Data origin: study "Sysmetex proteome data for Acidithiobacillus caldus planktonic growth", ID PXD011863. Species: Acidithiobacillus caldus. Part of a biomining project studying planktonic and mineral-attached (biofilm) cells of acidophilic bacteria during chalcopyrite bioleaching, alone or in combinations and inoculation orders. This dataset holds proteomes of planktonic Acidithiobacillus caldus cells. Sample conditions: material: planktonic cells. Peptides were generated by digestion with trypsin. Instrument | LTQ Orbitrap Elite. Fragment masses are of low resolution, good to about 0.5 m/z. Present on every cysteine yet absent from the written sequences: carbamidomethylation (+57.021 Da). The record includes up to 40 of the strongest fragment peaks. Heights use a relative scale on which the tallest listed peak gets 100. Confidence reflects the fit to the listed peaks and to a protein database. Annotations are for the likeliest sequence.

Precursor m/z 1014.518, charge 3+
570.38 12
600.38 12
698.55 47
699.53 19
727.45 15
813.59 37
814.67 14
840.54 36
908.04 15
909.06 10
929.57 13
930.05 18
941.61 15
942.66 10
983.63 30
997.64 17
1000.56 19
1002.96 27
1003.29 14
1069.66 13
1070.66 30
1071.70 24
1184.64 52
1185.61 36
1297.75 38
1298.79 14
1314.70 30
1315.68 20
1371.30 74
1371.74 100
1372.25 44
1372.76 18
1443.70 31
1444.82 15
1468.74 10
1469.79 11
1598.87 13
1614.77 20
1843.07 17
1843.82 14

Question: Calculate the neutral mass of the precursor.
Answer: The neutral mass is 3040.532 Da, from (m/z − 1.00728) × 3.

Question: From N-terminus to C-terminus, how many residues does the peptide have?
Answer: Its length is 28 residues.

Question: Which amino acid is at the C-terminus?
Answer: K = lysine.

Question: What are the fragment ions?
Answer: 698.55 is y6; 813.59 is y7; 983.63 is y9; 1070.66 is y10; 600.38 is y11++; 1314.70 is y12; 1443.70 is y13; 727.45 is b7; 840.54 is b8; 941.61 is b9; 1069.66 is b10; 1184.64 is b11; 1297.75 is b12; 1598.87 is b15; 1843.07 is b17; 1371.30 is b25++; 570.38 is y5 or a6; 929.57 is y17++ or y25+++; 699.53 is y6 isotope; 814.67 is y7 isotope; 942.66 is b9 isotope; 1071.70 is y10 isotope; 1185.61 is b11 isotope; 1298.79 is b12 isotope; 1444.82 is y13 isotope

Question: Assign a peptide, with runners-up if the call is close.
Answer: {"AIARGEEITQDISTLEDESGIDQLRPGK": "very high"}

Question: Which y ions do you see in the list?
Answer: y6, y7, y9, y10, y11, y12 and y13.

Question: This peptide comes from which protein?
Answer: Acetyl-coenzyme A synthetase (acsA, A0A1E7YT94), residues 628 to 655.

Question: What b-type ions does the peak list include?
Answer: b7, b8, b9, b10, b11, b12, b15, b17 and b25.